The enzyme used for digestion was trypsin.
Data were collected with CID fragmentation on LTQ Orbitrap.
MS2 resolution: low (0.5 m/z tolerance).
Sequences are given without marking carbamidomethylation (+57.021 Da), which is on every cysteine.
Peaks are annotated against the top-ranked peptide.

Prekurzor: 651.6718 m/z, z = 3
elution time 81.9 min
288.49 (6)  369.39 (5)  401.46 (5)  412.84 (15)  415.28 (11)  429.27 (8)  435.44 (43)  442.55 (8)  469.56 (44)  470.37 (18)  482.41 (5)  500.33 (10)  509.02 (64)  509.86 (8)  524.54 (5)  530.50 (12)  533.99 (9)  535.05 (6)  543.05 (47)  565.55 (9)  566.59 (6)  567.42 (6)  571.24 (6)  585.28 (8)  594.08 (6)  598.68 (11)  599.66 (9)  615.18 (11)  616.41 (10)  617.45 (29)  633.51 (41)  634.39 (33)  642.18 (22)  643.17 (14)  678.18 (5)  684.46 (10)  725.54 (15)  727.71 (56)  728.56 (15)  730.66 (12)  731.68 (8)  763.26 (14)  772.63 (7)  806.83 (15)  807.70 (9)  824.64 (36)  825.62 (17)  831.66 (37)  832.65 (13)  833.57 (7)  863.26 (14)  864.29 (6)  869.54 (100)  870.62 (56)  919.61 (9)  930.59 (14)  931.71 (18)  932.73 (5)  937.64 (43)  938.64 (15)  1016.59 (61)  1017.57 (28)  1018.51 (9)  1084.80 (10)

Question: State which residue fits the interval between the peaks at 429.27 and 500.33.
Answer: It works out to 71.06, which fits alanine (A) (residue mass 71.04).

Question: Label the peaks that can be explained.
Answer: {"y7": 869.54, "y7^2": 435.44, "y8": 1016.59, "y8^2": 509.02, "y9^2": 565.55, "y10^2": 615.18, "y12^2": 727.71, "y13^2": 763.26, "y14^2": 806.83, "y15^2": 863.26, "b4": 429.27, "b5": 500.33, "b7": 725.54, "b8": 824.64, "b8^2": 412.84, "b9": 937.64, "b9^2": 469.56, "b10": 1084.80, "b10^2": 543.05, "y4-H2O": 524.54, "b5-H2O": 482.41, "b9-H2O": 919.61, "b10-H2O^2": 533.99, "b8 13C": 825.62, "y7 13C": 870.62, "b9 13C": 938.64, "y8 13C": 1017.57}

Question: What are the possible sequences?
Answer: LDISAPQVIFPDDFTFK
Match confidence: 0.99

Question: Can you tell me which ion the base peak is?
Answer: m/z 869.54 corresponds to y7, i.e. the last 7 residues (PDDFTFK), charge 1+.